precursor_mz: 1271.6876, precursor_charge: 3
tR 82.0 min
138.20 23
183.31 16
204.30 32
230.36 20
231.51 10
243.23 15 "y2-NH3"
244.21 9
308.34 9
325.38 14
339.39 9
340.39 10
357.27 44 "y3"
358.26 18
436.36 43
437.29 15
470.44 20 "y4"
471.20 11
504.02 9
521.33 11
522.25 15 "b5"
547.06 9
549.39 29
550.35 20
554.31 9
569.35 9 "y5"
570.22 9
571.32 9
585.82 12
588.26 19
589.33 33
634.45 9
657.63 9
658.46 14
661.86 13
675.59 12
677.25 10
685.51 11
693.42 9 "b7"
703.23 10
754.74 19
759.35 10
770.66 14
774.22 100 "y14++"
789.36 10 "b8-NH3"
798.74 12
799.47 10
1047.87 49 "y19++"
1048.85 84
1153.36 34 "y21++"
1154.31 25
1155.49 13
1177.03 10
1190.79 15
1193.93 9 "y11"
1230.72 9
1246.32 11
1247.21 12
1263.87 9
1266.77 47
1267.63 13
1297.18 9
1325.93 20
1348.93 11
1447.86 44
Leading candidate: LSSSFGNLDPFGTGQPLPPLQIPQQSAQ(deam)HSIVLPLK - 35% or LSSSFGNLDPFGTGQPLPPLQIPQ(deam)QSAQHSIVLPLK - 10% or LSSSFGNLDPFGTGQPLPPLQIPQQ(deam)SAQHSIVLPLK - 10% or LSSSFGNLDPFGTGQPLPPLQIPQQSAQHSIVLPLK with an M+1 precursor - 5%
Precursor neutral mass: 3812.041 Da

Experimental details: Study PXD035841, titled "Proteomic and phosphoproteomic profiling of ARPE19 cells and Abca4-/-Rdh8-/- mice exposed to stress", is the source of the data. The study's record names Homo sapiens and Mus musculus. Sample details: genotype: Abca4-/-Rdh8-/- double knockout; material: retina. Digestion: trypsin. The mass spectrometer used was Orbitrap Fusion Lumos, with HCD as the fragmentation method. Fragments were measured at unit resolution, so match them within 0.5 m/z.